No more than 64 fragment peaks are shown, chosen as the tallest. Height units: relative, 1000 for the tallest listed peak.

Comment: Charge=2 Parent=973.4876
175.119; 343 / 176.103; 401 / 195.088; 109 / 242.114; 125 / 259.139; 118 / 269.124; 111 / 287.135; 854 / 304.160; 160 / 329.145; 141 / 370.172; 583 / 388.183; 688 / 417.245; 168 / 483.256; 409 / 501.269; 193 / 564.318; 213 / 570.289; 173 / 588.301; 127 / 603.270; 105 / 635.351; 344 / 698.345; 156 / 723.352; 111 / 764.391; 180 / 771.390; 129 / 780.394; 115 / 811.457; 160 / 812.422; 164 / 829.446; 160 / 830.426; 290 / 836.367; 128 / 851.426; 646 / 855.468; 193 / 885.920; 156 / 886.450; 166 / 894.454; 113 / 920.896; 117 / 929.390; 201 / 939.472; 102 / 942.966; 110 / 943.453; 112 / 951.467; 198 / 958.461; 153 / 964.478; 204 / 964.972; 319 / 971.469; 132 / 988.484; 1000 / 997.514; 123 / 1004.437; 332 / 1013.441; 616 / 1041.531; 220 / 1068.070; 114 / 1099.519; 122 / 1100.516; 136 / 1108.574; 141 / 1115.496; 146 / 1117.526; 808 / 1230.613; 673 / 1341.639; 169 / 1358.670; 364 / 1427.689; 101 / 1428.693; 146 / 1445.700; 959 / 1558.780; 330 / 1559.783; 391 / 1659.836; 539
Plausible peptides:
1. [+57.0215]-TQTLSQLEHSEAFIER, probability 0.90
PTMs: carbamidomethylation on the N-terminus
Share of listed intensity explained: 74%
Backbone bonds with an ion: 15 of 15
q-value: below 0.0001
Measured neutral mass: 1944.961 Da
Residues whose order the peaks leave open: none
Ion assignments: 175.119 [y_1], 259.139 [a_2], 269.124 [b_2-H2O], 287.135 [b_2], 304.160 [y_2], 370.172 [b_3-H2O], 388.183 [b_3], 417.245 [y_3], 483.256 [b_4-H2O], 501.269 [b_4], 564.318 [y_4], 570.289 [b_5-H2O], 588.301 [b_5], 635.351 [y_5], 698.345 [b_6-H2O], 723.352 [y_12^2+], 764.391 [y_6], 771.390 [y_13-NH3^2+], 812.422 [b_7-NH3], 829.446 [b_7], 830.426 [y_14^2+], 851.426 [y_7], 894.454 [y_15^2+], 964.478 [parent-H2O^2+], 964.972 [parent-NH3^2+], 971.469 [y_8-NH3], 988.484 [y_8], 1099.519 [y_9-H2O], 1100.516 [y_9-NH3], 1117.526 [y_9], 1230.613 [y_10], 1341.639 [y_11-NH3], 1358.670 [y_11], 1427.689 [y_12-H2O], 1428.693 [y_12-NH3], 1445.700 [y_12], 1558.780 [y_13], 1559.783 [y_13 M+1], 1659.836 [y_14]

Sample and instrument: Enzymatic digestion was performed using trypsin. Instrument: Q Exactive HF, HCD.